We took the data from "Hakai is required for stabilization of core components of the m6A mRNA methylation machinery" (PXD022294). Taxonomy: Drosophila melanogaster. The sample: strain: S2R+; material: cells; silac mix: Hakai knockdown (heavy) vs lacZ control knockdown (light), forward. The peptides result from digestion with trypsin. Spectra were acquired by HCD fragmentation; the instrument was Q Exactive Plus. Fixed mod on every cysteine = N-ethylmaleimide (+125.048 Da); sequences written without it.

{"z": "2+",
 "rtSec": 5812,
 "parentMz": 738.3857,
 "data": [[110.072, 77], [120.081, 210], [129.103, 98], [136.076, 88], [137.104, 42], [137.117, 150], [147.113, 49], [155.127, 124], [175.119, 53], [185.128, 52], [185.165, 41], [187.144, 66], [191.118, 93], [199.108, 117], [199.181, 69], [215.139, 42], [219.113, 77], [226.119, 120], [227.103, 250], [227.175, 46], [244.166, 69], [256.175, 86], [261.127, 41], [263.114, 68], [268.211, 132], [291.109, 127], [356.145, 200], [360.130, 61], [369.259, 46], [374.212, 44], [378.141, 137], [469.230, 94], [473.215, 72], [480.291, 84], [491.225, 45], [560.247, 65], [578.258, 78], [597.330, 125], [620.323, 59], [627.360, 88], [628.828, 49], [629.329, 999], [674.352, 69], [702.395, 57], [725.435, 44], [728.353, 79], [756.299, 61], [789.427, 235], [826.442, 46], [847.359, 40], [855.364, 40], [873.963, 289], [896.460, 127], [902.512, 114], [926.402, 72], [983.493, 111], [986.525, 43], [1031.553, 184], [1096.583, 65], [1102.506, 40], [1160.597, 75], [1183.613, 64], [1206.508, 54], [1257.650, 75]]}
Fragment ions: y1 +K(+8.01) at 155.127 | y2 +T at 256.175 | y3 +L at 369.259 | y6 +SM(+15.99)V at 702.395 | y7 +S at 789.427 | y8 +I at 902.512 | y9 +E at 1031.553 | y10 +E at 1160.597 | y11 +P at 1257.650 | y11++ at 629.329 | b2 +FA at 219.113 | y1-H2O at 137.117 | y11-CH4SO++ at 597.330 | y11-H2O++ at 620.323 | a2 at 191.118 | internal PEE at 356.145 | internal PEEI at 469.230 | Imm-F at 120.081
Proposed sequence: FAPEEISSM(+15.99)VLTK(+8.01)
Confidence: 99%
Calculated mass: 1474.7469 Da
Intensity explained: 45%
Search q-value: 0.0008
Precursor neutral mass: 1474.757 Da
Order not fixed by the main ion series: F1-A2, S8-V10